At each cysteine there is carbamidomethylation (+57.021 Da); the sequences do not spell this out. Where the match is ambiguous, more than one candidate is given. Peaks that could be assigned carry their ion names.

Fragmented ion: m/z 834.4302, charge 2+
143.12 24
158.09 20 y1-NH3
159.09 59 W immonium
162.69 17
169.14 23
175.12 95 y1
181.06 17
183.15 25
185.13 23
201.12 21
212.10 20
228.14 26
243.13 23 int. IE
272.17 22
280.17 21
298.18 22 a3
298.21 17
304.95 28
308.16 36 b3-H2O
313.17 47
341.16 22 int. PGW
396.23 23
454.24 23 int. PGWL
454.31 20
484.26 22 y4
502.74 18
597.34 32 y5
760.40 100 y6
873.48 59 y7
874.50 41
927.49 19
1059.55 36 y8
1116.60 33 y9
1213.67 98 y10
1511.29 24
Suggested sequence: (pyro)-QTIEPGWLYITAHR (near certain)
Modified residues: cyclisation to pyroglutamate on the N-terminus; Molecular formula: C78H114N20O21; Calculated mass: 1666.8467 Da; Share of listed intensity explained: 59%; Backbone bonds with an ion: 8 of 13; Protein's organism: Mycobacterium tuberculosis; Precursor neutral mass: 1666.846 Da; Residues whose order the peaks leave open: Q1-E4, T11-H13

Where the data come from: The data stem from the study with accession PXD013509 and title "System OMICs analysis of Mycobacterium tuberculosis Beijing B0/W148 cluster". The sample derives from Mycobacterium tuberculosis. Sample conditions: material: cells; medium: Middlebrook 7H9 with OADC; extract: whole-cell lysate, in-gel trypsin digest. The enzyme used for digestion was trypsin. Instrument | Q Exactive.